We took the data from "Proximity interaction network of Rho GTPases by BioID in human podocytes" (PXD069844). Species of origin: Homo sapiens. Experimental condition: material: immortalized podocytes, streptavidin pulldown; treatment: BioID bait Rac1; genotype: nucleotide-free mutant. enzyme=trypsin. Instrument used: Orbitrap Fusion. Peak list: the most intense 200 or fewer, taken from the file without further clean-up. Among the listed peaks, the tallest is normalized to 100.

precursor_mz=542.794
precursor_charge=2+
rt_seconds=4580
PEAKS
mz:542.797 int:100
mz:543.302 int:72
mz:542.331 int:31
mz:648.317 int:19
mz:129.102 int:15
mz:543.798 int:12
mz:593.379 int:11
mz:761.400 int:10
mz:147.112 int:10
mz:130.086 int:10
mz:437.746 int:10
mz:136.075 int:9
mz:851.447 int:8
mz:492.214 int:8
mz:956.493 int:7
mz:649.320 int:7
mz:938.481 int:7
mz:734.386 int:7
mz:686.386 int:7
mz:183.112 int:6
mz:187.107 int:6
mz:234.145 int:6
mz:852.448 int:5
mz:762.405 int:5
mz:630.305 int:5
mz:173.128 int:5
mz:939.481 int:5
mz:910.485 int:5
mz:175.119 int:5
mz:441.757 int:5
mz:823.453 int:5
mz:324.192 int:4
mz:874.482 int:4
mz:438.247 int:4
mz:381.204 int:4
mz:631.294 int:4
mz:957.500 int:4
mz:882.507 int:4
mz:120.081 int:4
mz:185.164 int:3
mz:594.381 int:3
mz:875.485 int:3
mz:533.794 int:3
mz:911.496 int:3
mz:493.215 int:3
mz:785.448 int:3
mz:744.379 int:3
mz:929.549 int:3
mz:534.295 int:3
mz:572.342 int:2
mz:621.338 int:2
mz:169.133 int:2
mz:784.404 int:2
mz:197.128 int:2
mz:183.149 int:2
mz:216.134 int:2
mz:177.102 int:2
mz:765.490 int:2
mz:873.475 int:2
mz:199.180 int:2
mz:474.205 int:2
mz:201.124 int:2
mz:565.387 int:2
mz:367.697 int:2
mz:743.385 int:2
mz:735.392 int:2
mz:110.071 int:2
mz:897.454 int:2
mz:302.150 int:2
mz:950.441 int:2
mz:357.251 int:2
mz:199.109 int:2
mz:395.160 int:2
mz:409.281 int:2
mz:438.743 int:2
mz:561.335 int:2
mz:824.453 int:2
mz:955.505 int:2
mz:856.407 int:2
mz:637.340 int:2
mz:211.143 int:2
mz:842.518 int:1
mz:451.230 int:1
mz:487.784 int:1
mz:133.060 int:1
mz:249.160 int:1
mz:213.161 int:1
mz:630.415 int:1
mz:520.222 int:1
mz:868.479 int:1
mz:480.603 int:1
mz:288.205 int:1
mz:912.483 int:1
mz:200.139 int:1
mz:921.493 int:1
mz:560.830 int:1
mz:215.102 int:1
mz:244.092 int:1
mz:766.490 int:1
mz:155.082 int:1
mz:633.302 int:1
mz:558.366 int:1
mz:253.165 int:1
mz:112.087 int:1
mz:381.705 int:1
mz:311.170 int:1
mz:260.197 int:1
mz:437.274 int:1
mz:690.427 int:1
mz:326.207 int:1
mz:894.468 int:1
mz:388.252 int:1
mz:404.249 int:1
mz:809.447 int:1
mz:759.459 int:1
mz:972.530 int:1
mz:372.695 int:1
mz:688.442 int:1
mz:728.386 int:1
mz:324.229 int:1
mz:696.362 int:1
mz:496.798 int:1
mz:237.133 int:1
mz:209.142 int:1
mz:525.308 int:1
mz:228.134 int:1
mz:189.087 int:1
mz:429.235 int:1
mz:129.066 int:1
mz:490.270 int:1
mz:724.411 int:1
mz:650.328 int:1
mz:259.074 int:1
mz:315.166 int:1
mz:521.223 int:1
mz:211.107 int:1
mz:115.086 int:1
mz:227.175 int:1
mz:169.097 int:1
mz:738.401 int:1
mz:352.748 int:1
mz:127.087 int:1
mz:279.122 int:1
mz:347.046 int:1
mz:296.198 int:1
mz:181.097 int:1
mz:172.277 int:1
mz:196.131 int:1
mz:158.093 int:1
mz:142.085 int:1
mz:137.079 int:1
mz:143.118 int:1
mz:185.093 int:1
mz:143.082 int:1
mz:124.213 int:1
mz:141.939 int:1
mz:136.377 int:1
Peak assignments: 147.112 y1, 234.145 y2, 395.160 y3, 492.214 y4, 648.317 y5, 761.400 y6, 381.204 y6^2, 874.482 y7, 437.746 y7^2, 211.107 b2, 324.192 b3, 437.274 b4, 593.379 b5, 690.427 b6, 851.447 b7, 938.481 b8, 129.102 y1-H2O, 130.086 y1-NH3, 216.134 y2-H2O, 474.205 y4-H2O, 630.305 y5-H2O, 631.294 y5-NH3, 743.385 y6-H2O, 744.379 y6-NH3, 372.695 y6-NH3^2, 429.235 y7-NH3^2, 183.112 a2, 296.198 a3, 409.281 a4, 565.387 a5, 823.453 a7, 910.485 a8, 533.794 p-H2O^2, 542.797 p^2, 185.164 internal-VL-CO, 199.180 internal-LI-CO, 213.161 internal-VL, 227.175 internal-LI, 259.074 internal-PC[+58.0055], 112.087 immonium R-NH3, 381.705 y6^2 13C, 438.247 y7^2 13C, 493.215 y4 13C, 534.295 p-H2O^2 13C, 543.302 p^2 13C, 543.798 p^2 13C2, 594.381 b5 13C, 649.320 y5 13C, 650.328 y5 13C2, 762.405 y6 13C, 824.453 a7 13C, 852.448 b7 13C, 875.485 y7 13C, 911.496 a8 13C, 939.481 b8 13C
Candidates, best first:
1. [-17.0265]-QVLIRPC[+58.0055]SK: 0.99
Modified residues: cyclisation to pyroglutamate on the N-terminus and carboxymethylation on C7; Share of listed intensity explained: 66%; Bonds covered: 7 of 8; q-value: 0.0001; Protein: Small ribosomal subunit protein uS8 (RPS15A, P62244); Location: 24-32; Taxon: Homo sapiens; Neutral mass: 1083.573 Da; Order not shown by the fragments: Q1-V2